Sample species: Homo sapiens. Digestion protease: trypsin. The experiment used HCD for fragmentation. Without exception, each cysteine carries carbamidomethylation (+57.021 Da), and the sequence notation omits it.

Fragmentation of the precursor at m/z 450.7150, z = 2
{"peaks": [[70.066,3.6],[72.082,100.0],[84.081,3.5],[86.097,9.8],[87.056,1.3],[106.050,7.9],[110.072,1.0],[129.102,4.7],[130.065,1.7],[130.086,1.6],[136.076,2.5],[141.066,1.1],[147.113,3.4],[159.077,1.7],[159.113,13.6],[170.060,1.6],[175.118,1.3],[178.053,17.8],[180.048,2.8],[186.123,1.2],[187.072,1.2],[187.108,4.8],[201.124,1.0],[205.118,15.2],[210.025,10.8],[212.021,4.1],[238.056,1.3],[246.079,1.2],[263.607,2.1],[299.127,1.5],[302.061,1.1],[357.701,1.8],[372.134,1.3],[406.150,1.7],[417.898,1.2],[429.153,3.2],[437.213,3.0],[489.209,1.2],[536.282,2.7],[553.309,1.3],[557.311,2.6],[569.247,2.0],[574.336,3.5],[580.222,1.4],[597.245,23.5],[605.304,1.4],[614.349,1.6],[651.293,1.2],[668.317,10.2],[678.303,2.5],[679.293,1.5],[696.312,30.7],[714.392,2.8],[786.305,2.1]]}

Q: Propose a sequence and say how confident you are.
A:
* CPGGGPAVVS: firm, 99%

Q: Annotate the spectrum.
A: 70.066 immonium P | 72.082 immonium V | 106.050 y1 | 187.108 y2-18 | 205.118 y2 | 372.134 b4 | 429.153 b5 | 437.213 int PGGGPA | 569.247 a7 | 597.245 b7 | 668.317 a8 | 678.303 b8-18 | 696.312 b8

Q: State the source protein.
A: Lysyl oxidase homolog 3 (LOXL3, P58215), residues 271 to 280.

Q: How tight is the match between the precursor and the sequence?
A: Theoretical m/z = 450.7158, thus error = -1.8 ppm.